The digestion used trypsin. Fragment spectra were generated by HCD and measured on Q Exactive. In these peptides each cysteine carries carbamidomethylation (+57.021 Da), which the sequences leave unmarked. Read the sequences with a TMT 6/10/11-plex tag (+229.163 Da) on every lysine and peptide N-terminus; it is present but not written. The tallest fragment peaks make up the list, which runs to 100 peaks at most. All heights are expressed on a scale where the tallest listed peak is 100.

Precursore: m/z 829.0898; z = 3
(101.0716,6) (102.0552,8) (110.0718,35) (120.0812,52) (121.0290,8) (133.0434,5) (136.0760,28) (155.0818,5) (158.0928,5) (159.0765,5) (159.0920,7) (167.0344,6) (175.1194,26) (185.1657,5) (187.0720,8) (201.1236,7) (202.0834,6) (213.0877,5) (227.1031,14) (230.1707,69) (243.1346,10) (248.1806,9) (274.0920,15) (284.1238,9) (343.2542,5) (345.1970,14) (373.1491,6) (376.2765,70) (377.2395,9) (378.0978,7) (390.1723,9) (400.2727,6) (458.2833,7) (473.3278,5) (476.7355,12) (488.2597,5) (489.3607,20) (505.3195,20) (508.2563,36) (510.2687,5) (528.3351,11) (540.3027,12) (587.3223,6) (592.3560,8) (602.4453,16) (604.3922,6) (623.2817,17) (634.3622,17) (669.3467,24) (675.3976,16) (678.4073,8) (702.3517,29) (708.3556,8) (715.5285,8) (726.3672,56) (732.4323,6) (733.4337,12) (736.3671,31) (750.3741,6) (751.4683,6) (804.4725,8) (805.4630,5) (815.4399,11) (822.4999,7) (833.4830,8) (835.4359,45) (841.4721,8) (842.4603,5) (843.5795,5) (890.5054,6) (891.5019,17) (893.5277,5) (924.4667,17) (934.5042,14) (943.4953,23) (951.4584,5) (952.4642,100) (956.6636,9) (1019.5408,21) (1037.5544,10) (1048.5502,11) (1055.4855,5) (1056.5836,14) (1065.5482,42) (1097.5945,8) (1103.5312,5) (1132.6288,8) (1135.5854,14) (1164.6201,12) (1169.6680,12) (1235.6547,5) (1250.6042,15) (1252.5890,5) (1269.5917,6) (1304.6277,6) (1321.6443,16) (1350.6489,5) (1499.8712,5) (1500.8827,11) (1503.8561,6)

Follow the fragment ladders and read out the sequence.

The precursor ion (m/z 829.0898, charge 3+) has a neutral mass of 2484.248 Da.

y-ion series, C-terminus onward, starting at 19.018 (water plus a proton):
y1 175.1194: +156.1016 = R
y(n) 508.2563: +333.1369 = possibly F + W
y(n) 623.2817: +115.0254 = D
y(n) 736.3671: +113.0854 = L/I
y(n) 835.4359: +99.0688 = V
y(n) 934.5042: +99.0683 = V
y(n) 1048.5502: +114.0460 = N
y(n) 1135.5854: +87.0352 = S
y(n) 1250.6042: +115.0188 = D
y(n) 1321.6443: +71.0401 = A
Taking the last y ion from MH+ leaves 1163.61 = a gap of unknown composition

b fragments, read from the N-terminus, starting with one proton (1.007):
b1 377.2395: +376.2322 = F with the terminal +229.16
b2 540.3027: +163.0632 = Y
b3 669.3467: +129.0440 = E
b4 726.3672: +57.0205 = G
b6 952.4642: +226.0970 = possibly E + P
b7 1065.5482: +113.0840 = L/I
b8 1164.6201: +99.0719 = V
b9 1235.6547: +71.0346 = A

Partial sequence: FYEG[gap 226.0970]LVADSNVVLD[gap 333.1369]R. L is written for L/I.

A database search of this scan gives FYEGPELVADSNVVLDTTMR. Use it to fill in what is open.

- PE: calculated 226.095, observed 226.0970
- TTM: calculated 333.136, observed 333.1369
The whole peptide comes to 2484.241 Da, against 2484.248 measured.

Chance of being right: 0.99
Marked peaks: y1 175.12; y4 508.26; y5 623.28; y6 736.37; y7 835.44; y8 934.50; y9 1048.55; y10 1135.59; y11 1250.60; y12 1321.64; b1 377.24; b2 540.30; b3 669.35; b4 726.37; b6 952.46; b7 1065.55; b8 1164.62; b9 1235.65; y1-NH3 158.09; y12-NH3 1304.63; y13-NH3++ 702.35; b4-H2O 708.36; a6 924.47; a7 1037.55; internal-GP 155.08; internal-EG-CO 159.08; internal-EG 187.07; internal-SN 202.08; internal-PE 227.10; internal-EL 243.13; internal-EGP 284.12; immonium E 102.06; immonium F 120.08; immonium Y 136.08; intact tag 230.17
Looks chimeric with: DLEDLQILIK (2+), giving y1 376.28; b2 458.28; y2 489.36; b3 587.32; y3 602.45; y4 715.53; b5 815.44; b6 943.50; b7 1056.58; b8 1169.67